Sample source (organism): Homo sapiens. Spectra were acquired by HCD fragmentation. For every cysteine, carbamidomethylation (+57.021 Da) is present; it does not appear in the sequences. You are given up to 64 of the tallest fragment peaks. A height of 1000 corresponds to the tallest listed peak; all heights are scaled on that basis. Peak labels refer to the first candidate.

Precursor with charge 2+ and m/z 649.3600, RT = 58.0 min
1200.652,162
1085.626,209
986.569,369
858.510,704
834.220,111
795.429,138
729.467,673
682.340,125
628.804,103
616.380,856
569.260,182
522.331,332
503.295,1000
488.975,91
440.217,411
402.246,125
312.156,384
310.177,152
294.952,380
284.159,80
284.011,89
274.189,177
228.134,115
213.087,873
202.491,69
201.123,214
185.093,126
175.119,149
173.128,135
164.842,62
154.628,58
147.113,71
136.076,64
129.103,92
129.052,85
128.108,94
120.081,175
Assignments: 175.12 [y1 +R] | 274.19 [y2 +V] | 402.25 [y3 +Q] | 503.30 [y4 +T] | 616.38 [y5 +I] | 729.47 [y6 +L] | 858.51 [y7 +E] | 986.57 [y8 +Q] | 1085.63 [y9 +V] | 1200.65 [y10 +D] | 213.09 [b2 +PD] | 312.16 [b3 +V] | 440.22 [b4 +Q] | 569.26 [b5 +E] | 682.34 [b6 +L] | 795.43 [b7 +I] | 185.09 [a2] | 284.16 [a3] | 228.13 [internal-VQ]
Proposed peptides:
- PDVQELITQVR (confidence 0.99)
Share of listed intensity explained: 74%; Bond coverage: 10 of 10; Protein match: Signal recognition particle subunit SRP68 (SRP68, Q9UHB9); Species: Homo sapiens; Neutral mass: 1296.705 Da